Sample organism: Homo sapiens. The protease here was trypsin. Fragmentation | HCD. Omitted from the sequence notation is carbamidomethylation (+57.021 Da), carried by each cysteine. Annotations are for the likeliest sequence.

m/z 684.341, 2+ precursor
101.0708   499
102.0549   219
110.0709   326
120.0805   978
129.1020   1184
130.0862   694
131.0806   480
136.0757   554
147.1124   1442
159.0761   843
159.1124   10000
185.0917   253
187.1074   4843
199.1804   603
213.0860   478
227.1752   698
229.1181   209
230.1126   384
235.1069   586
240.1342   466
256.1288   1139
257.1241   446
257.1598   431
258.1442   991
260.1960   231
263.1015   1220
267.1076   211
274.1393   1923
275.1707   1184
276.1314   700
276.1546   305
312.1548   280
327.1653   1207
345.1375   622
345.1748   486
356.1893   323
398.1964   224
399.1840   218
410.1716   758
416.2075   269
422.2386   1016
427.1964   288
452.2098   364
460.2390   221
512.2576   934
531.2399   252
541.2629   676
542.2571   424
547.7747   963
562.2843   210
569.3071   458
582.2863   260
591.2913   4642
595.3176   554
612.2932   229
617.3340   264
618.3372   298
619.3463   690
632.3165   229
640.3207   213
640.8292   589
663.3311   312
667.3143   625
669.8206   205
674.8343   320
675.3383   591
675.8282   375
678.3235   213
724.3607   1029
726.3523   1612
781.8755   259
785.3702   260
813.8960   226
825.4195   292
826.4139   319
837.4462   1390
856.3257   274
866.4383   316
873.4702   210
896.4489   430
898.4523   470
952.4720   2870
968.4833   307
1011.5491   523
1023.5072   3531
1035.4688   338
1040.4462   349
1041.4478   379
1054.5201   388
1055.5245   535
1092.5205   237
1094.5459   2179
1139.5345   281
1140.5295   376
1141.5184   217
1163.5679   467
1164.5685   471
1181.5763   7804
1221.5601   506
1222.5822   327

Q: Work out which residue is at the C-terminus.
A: K, lysine.

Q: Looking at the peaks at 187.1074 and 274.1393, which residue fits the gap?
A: The gap is 87.0319, which matches serine (S), residue mass 87.0320.

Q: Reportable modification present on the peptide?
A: Modifications to report: none.

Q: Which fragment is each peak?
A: 102.0549 -> E immonium | 129.1020 -> y1-H2O | 130.0862 -> y1-NH3 | 131.0806 -> internal-SA-CO | 136.0757 -> Y immonium | 147.1124 -> y1 | 159.0761 -> internal-SA | 159.1124 -> a2 | 187.1074 -> b2 | 229.1181 -> internal-DI | 230.1126 -> internal-SAA | 256.1288 -> b3-H2O | 258.1442 -> y2-H2O | 274.1393 -> b3 | 276.1546 -> y2 | 327.1653 -> b4-H2O | 345.1375 -> internal-SAAD | 345.1748 -> b4 | 512.2576 -> y8++ | 531.2399 -> b6 | 547.7747 -> y9++ | 582.2863 -> y10-H2O++ | 591.2913 -> y10++ | 595.3176 -> y4 | 632.3165 -> y11-NH3++ | 640.8292 -> y11++ | 675.3383 -> parent-H2O++ | 675.8282 -> parent-NH3++ | 724.3607 -> y5 | 837.4462 -> y6 | 952.4720 -> y7 | 1023.5072 -> y8 | 1092.5205 -> b10 | 1094.5459 -> y9 | 1163.5679 -> y10-H2O | 1164.5685 -> y10-H2O 13C | 1181.5763 -> y10 | 1221.5601 -> b11

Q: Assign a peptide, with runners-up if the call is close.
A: SVSAADIERYEK - 99%

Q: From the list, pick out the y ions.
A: y1, y2, y4, y5, y6, y7, y8, y9, y10 and y11.

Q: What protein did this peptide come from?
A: Katanin p60 ATPase-containing subunit A1 (KATNA1, O75449), residues 472 to 483.

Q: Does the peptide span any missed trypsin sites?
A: The count is 1, after R9.

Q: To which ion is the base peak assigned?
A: The ion observed at m/z 159.1124 is a2. It represents the first 2 residues (SV), charge 1+, minus CO.